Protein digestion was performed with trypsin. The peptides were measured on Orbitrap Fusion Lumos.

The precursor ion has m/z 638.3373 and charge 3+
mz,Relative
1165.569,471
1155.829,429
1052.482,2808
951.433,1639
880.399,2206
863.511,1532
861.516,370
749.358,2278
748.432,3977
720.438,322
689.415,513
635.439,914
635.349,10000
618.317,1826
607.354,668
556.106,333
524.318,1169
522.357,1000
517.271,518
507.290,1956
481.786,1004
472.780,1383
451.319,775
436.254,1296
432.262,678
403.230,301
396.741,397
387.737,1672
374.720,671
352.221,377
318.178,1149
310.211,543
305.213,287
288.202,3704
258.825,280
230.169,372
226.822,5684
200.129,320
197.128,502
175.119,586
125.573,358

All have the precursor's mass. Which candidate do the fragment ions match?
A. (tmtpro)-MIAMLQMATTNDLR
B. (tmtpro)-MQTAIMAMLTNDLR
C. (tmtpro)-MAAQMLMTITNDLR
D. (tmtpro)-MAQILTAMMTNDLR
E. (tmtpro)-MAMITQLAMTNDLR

D, which is (tmtpro)-MAQILTAMMTNDLR. b and y ions matched to peaks: 6 for A, 6 for B, 7 for C, 15 for D and 8 for E.

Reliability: 0.99
Fragment assignments:
175.12,y1
288.20,y2
403.23,y3
517.27,y4
618.32,y5
749.36,y6
880.40,y7
951.43,y8
1052.48,y9
1165.57,y10
436.25,b1
507.29,b2
635.35,b3
748.43,b4
861.52,b5
607.35,a3
720.44,a4
305.21,intact tag